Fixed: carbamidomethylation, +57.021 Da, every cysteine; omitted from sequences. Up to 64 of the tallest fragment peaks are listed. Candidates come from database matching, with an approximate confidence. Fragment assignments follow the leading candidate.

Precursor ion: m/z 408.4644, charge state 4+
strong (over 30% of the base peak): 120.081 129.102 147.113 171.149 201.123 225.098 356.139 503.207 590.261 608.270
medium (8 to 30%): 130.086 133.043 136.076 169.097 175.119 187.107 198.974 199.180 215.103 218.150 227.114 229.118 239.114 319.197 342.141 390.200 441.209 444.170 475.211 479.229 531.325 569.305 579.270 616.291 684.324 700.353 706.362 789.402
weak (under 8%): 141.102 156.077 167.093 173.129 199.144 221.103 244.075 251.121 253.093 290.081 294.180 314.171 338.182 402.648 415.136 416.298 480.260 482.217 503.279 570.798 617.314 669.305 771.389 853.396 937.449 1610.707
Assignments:
y2 +HA: 227.114
y3 +D: 342.141
y4 +V: 441.209
y5 +K: 569.305
y6 +H: 706.362
y7 +M[Oxidation]: 853.396
b2 +VV: 199.144
b3 +D: 314.171
y7-64: 789.402
a2: 171.149
Leading candidate: VVDLITHM[Oxidation]HKVDHA (fairly high, 90%)
Calculated monoisotopic mass: 1629.8297 Da
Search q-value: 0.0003
From protein: Glyceraldehyde-3-phosphate dehydrogenase (P20287)
Location: 325-338
Taxon: Schistosoma mansoni

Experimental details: Source organism: Schistosoma mansoni. Enzyme used for proteolysis: trypsin.